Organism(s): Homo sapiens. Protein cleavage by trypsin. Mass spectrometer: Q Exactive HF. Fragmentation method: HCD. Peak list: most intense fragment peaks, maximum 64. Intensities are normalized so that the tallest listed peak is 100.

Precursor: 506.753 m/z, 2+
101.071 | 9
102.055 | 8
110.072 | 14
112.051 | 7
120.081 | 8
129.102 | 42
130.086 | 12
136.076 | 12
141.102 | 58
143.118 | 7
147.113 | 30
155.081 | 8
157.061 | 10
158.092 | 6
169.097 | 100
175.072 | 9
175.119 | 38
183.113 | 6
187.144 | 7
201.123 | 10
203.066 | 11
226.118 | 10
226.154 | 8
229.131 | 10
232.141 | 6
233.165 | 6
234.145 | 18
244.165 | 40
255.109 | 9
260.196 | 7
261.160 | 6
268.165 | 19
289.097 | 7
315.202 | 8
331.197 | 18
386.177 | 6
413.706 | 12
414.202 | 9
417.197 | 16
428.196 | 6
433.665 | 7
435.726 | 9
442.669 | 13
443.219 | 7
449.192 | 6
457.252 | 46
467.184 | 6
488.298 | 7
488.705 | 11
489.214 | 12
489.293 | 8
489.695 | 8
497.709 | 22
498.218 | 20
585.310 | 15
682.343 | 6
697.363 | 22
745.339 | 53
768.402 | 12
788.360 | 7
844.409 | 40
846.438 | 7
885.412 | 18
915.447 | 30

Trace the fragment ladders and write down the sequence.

The precursor ion (m/z 506.753, charge 2+) has a neutral mass of 1011.491 Da.

y ladder from the C-terminus, baseline water + proton = 19.018:
y1 175.119: +156.101 = R
y2 232.141: +57.022 = G
y4 457.252: +225.111 = perhaps P + Q (order unknown)
y5 585.310: +128.058 = Q
y6 745.339: +160.029 = C(+57.02)
y7 844.409: +99.070 = V
y8 915.447: +71.038 = A
MH+ exceeds the last y ion by 97.05, corresponding to P

b fragments, read from the N-terminus, starting with one proton (1.007):
b2 169.097: +168.090 = perhaps A + P (order unknown)
b3 268.165: +99.068 = V
b4 428.196: +160.031 = C(+57.02)

Partial sequence: PAVC[+57.0215]Q[225.111 Da]GR.

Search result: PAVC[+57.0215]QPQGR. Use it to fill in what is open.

225.111 Da is PQ, whose residues add up to 225.111.
Calculated mass 1011.492 Da; observed 1011.491 Da.

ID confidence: 99%
Ion assignments: imm(Q) at 101.071; a(2) at 141.102; y(1)-NH3 at 158.092; b(2) at 169.097; y(1) at 175.119; QP internal at 226.118; y(4)++ at 229.131; y(2) at 232.141; b(3) at 268.165; C[+57.0215]Q internal at 289.097; b(4) at 428.196; y(4) at 457.252; y(5) at 585.310; y(6) at 745.339; y(7) at 844.409; y(8) at 915.447